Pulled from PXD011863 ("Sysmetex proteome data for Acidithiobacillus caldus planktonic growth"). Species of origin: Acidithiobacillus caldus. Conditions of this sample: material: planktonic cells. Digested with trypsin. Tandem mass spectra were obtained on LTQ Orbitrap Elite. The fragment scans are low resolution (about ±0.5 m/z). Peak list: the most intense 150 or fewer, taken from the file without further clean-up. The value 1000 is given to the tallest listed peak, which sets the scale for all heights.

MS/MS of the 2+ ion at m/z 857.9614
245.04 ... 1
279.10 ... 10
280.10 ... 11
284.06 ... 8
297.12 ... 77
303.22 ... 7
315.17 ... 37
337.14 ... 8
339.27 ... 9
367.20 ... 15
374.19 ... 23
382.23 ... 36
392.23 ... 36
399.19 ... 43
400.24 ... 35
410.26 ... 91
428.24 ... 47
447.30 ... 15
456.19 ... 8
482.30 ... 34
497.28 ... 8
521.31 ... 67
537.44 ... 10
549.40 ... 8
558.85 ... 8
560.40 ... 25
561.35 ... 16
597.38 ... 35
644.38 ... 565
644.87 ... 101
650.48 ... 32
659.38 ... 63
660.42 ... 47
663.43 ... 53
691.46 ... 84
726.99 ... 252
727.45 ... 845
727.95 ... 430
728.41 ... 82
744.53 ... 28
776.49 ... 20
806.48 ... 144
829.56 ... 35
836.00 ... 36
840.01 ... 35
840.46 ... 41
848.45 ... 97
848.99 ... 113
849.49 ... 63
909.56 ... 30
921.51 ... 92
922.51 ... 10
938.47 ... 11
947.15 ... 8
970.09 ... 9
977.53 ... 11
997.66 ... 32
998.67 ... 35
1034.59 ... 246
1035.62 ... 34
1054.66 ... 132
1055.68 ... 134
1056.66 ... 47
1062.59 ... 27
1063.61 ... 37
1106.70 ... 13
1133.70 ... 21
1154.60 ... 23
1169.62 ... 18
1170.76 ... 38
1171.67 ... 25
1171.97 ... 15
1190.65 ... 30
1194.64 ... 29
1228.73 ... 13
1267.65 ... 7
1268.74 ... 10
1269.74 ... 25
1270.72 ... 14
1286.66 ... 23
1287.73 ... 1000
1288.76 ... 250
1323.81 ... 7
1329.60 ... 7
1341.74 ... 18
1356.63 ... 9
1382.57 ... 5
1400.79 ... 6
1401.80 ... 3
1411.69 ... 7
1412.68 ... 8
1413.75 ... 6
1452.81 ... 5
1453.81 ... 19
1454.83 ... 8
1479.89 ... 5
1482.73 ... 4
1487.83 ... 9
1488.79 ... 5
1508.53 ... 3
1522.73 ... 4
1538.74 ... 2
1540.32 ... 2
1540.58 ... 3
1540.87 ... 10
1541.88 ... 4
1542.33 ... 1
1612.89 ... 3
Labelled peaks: 374.19 = y3, 521.31 = y4, 691.46 = y6, 806.48 = y7, 921.51 = y8, 1034.59 = y9, 1133.70 = y10, 1190.65 = y11, 1287.73 = y12, 644.38 = y12^2, 744.53 = y14^2, 315.17 = b3, 428.24 = b4, 909.56 = b9, 1194.64 = b12, 1269.74 = y12-18, 297.12 = b3-18, 410.26 = b4-18, 663.43 = b7-18, 776.49 = b8-18, 1063.61 = b11-18, 848.99 = prec-18^2, 922.51 = y8 M+1, 1035.62 = y9 M+1, 1288.76 = y12 M+1
Best hit: INSIPGVLDN(deam)GIFAQR, 0.98
Modified residues: deamidation on N10
Chemical formula: C76H123N21O24
Calculated mass: 1713.9050 Da
Matched intensity: 48%
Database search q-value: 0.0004
Protein: Ribose-5-phosphate isomerase A (rpiA, A0A1E7YMQ5)
Residues: 186-201
Observed mass: 1713.908 Da
Stretches of unproven order: I1-N2, G11-I12, A14-R16